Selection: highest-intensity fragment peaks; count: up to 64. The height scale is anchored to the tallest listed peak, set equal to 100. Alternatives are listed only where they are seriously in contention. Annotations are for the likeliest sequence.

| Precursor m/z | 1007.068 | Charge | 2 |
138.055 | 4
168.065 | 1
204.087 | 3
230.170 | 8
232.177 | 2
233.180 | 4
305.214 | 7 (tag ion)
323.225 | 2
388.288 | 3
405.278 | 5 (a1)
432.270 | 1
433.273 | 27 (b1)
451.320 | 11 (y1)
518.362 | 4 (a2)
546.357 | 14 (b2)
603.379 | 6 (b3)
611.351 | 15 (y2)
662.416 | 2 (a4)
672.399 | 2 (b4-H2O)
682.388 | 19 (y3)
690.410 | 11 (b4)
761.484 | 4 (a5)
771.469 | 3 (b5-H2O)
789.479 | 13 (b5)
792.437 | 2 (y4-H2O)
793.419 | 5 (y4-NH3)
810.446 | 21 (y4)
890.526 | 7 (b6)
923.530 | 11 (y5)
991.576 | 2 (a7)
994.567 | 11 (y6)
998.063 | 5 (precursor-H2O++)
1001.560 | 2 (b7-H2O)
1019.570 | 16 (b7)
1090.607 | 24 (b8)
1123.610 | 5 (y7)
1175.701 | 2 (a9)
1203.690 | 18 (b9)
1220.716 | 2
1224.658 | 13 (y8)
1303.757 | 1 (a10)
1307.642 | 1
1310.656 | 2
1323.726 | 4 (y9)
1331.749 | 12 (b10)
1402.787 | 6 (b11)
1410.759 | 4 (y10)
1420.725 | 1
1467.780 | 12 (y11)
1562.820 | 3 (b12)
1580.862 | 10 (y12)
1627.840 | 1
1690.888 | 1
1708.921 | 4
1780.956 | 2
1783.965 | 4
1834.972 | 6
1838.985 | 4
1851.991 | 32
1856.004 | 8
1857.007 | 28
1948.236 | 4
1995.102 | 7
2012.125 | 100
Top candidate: (tmtpro)-QIGSVTEAIQAC(cam)K(tmtpro) (prob. 99%)
Formula: C74[13C]14H151N19[15N]4O27S; Monoisotopic mass: 2012.1222 Da; Cleavages seen: 12 of 12

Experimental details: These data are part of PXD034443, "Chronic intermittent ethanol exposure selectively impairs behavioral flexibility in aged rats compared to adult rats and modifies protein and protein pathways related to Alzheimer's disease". Derived from Rattus norvegicus. Conditions of this sample: material: hippocampus; time: young adult (8 weeks old at start); tmt mix: ethanol gavage and water gavage rats; fraction: 6. Protein cleavage by trypsin. MS used: Q Exactive HF.